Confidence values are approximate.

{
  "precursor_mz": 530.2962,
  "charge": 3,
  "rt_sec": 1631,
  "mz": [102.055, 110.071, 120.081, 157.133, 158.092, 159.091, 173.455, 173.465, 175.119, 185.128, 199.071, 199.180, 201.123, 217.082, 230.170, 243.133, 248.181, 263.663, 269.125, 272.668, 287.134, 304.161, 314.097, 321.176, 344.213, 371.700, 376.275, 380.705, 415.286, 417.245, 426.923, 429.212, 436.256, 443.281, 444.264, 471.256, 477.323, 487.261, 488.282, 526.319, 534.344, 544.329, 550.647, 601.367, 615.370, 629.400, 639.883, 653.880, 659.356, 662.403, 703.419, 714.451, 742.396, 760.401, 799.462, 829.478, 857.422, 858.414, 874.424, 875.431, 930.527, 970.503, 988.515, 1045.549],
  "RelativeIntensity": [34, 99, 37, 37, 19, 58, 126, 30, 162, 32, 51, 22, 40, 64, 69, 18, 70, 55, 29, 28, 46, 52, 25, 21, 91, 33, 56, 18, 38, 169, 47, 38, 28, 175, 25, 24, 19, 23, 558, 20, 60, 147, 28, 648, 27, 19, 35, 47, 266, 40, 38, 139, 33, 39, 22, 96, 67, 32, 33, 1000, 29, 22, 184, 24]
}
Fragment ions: 102.055 is imm E, 157.133 is int(LA-28), 158.092 is y1-17, 175.119 is y1, 185.128 is int(LA), 199.071 is int(TD-18), 201.123 is int(VT), 217.082 is int(TD), 230.170 is cleaved tag, 243.133 is int(LE), 287.134 is y2-17, 304.161 is y2, 344.213 is b1, 415.286 is a2, 417.245 is y3, 443.281 is b2, 471.256 is y4-17, 488.282 is y4, 526.319 is b3-18, 544.329 is b3, 601.367 is y5, 659.356 is b4, 714.451 is y6, 742.396 is b5-18, 760.401 is b5, 829.478 is y7, 857.422 is b6-18, 875.431 is b6, 930.527 is y8, 970.503 is b7-18, 988.515 is b7, 1045.549 is y9
Putative peptide: (+229.16)-NVTDTDILALER 99%
Modified residues: a TMT 6/10/11-plex tag on the N-terminus | Theoretical neutral mass: 1587.8671 Da | Precursor error: -0.2 ppm | From protein: Golgi pH regulator A (GPR89A, B7ZAQ6) | Observed mass: 1587.867 Da

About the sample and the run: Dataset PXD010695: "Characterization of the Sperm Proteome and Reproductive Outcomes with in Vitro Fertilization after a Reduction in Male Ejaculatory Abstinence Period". In terms of species, the sample is from Homo sapiens. Digestion was done with trypsin. Note that the data were acquired on Orbitrap Fusion with HCD fragmentation.